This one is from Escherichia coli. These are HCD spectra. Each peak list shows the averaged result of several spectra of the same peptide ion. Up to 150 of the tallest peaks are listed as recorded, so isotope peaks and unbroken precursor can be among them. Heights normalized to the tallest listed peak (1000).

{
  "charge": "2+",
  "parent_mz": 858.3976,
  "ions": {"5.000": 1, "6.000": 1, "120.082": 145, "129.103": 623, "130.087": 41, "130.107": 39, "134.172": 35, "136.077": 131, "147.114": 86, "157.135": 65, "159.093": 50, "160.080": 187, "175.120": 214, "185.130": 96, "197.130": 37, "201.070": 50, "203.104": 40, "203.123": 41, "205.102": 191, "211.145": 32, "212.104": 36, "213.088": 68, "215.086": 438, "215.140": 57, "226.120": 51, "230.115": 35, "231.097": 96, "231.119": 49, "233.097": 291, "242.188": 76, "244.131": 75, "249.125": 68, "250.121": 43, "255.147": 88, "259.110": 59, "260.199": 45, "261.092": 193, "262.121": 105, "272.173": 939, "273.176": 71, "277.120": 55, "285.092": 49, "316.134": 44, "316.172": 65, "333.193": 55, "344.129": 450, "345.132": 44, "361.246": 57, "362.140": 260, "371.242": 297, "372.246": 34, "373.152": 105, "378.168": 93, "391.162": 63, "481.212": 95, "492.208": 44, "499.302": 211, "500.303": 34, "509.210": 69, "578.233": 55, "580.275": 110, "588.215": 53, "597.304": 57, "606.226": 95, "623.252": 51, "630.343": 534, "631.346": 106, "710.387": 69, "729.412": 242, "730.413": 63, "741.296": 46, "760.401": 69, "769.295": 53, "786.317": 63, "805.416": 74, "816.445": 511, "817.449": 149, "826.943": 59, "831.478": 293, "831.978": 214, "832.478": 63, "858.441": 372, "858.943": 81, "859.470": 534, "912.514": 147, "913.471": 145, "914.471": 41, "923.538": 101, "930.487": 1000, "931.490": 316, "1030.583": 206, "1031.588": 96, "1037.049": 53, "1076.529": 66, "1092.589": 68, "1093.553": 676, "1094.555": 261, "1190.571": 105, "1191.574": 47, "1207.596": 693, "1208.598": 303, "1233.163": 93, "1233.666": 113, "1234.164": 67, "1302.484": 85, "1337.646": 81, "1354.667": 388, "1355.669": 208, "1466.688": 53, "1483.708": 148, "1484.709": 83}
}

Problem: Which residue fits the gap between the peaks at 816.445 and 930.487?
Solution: The gap amounts to 114.042; the matching residue is asparagine (N) at residue mass 114.043.

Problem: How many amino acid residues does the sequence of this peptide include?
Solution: 14 residues long.

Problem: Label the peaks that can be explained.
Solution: 175.120 [y(1)]; 272.173 [y(2)]; 371.242 [y(3)]; 499.302 [y(4)]; 630.343 [y(5)]; 729.412 [y(6)]; 816.445 [y(7)]; 930.487 [y(8)]; 1093.553 [y(9)]; 1207.596 [y(10)]; 1354.667 [y(11)]; 1483.708 [y(12)]; 233.097 [b(2)]; 362.140 [b(3)]; 509.210 [b(4)]; 623.252 [b(5)]; 786.317 [b(6)]; 255.147 [y(2)-NH3]; 1076.529 [y(9)-NH3]; 1190.571 [y(10)-NH3]; 1337.646 [y(11)-NH3]; 1466.688 [y(12)-NH3]; 215.086 [b(2)-H2O]; 344.129 [b(3)-H2O]; 606.226 [b(5)-NH3]; 769.295 [b(6)-NH3]; 205.102 [a(2)]; 481.212 [a(4)]; 197.130 [int(VP)]; 203.104 [int(TE-CO)]; 203.123 [int(VM-CO)]; 213.088 [int(TE-H2O)]; 231.097 [int(TE)]; 231.119 [int(VM)]; 249.125 [int(EF-CO)]; 259.110 [int(EF-H2O)]; 262.121 [int(FN)]; 277.120 [int(EF)]; 373.152 [int(EFN-H2O)]; 378.168 [int(TEF)]; 391.162 [int(EFN)]; 492.208 [int(TEFN)]; 120.082 [Imm-F]; 136.077 [Imm-Y]; 273.176 [y(2) 13C]; 345.132 [b(3)-H2O 13C]; 372.246 [y(3) 13C]; 500.303 [y(4) 13C]; 631.346 [y(5) 13C]; 730.413 [y(6) 13C]; 817.449 [y(7) 13C]; 931.490 [y(8) 13C]; 1094.555 [y(9) 13C]; 1191.574 [y(10)-NH3 13C]; 1208.598 [y(10) 13C]; 1355.669 [y(11) 13C]; 1484.709 [y(12) 13C]

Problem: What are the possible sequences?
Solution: MTEFNYNSVMQVPR - near certain, 99%

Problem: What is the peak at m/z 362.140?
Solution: mz=362.140; ion=b(3); description=the first 3 residues (MTE), charge 1+

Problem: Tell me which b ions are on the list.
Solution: b2, b3, b4, b5 and b6.